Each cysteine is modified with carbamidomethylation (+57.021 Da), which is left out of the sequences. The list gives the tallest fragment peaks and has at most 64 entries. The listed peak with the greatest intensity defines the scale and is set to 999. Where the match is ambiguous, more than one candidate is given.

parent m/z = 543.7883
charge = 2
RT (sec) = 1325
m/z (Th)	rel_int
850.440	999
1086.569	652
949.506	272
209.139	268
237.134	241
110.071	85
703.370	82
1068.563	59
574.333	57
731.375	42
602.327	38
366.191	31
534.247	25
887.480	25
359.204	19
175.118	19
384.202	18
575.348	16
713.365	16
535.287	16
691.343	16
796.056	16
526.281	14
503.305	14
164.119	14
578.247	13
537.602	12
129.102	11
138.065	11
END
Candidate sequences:
  HVFEATINR, probability 99%
Mods: none | Precursor error: +0.2 ppm | Matched intensity: 88% | Bond coverage: 5 of 8 | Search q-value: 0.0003 | From protein: Ras modification protein ERF4 (Dmel\CG5447, A0A0B4KH14) | Position in protein: 58-66 | Order taken from the database: A5-N8
Fragment matches:
imm. H	110.071
y1+	175.118
a2+	209.139
b2+	237.134
b3-H2O+	366.191
b3+	384.202
y5+	574.333
y6+	703.370
y7+	850.440
y8+	949.506
parent+	1086.569

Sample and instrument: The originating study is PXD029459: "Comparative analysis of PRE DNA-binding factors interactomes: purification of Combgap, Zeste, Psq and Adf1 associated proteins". The sample was obtained from Drosophila melanogaster. Experimental condition: strain: S2 cells; material: nuclear extract; extract: immunoprecipitation eluate. Proteins were subjected to digestion with trypsin. The instrument used was Orbitrap Fusion Lumos.